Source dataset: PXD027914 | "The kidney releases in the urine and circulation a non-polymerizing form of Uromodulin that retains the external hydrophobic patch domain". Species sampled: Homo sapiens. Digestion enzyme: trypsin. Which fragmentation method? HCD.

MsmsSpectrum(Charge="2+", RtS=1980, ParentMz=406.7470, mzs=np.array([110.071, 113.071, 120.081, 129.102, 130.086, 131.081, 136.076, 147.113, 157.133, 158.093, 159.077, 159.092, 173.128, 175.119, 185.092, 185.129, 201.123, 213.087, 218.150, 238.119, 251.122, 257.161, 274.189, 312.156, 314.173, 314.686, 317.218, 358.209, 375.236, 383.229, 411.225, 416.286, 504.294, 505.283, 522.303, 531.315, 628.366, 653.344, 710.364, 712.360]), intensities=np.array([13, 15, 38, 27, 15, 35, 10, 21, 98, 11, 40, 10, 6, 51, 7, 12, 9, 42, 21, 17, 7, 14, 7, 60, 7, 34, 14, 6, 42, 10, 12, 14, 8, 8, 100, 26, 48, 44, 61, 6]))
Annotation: y1 +K 147.113 | y2 +A 218.150 | y3 +V 317.218 | y4 +V 416.286 | y5 +D 531.315 | y6 +P 628.366 | y6++ 314.686 | b2 +AL 185.129 | y1-H2O 129.102 | y1-NH3 130.086 | y2-NH3 201.123 | a2 157.133 | int(PDV) 312.156 | int(DVV) 314.173 | int(PDVV) 411.225
Ranked matches:
* ALPDVVAK, probability 0.99
Chemical formula: C37H65N9O11 | Monoisotopic mass: 811.4804 Da | Error: -1.1 ppm | Share of listed intensity explained: 41% | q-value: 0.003 | Species: Homo sapiens | Cleavage: one end was not made by the enzyme | Residues whose order the peaks leave open: A1-L2